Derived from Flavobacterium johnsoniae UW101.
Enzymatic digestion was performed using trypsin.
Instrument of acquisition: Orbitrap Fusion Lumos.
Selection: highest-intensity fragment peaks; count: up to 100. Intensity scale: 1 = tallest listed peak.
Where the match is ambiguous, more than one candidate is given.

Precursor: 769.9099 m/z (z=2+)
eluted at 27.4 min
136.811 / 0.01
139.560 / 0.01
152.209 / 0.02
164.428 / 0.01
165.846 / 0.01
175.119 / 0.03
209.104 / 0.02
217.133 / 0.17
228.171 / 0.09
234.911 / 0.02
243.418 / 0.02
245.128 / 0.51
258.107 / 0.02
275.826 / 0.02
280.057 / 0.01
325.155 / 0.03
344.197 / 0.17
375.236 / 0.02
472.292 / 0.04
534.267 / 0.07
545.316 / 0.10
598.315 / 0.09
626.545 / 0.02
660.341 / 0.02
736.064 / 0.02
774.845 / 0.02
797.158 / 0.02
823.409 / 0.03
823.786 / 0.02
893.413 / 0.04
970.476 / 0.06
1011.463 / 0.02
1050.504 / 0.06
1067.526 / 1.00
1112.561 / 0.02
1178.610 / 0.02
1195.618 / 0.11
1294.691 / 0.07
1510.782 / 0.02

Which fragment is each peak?
  175.119 y(1) +R
  545.316 y(4) +QNK
  660.341 y(5) +D
  823.409 y(6) +Y
  970.476 y(7) +F
  1067.526 y(8) +P
  534.267 y(8) 2+
  1195.618 y(9) +K
  598.315 y(9) 2+
  1294.691 y(10) +V
  245.128 b(2) +PF
  344.197 b(3) +V
  472.292 b(4) +K
  1050.504 y(8)-NH3
  217.133 a(2)
  228.171 int(VK)
  375.236 int(FVK)

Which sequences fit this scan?
#1 PFVKPFYDQNKR (0.99)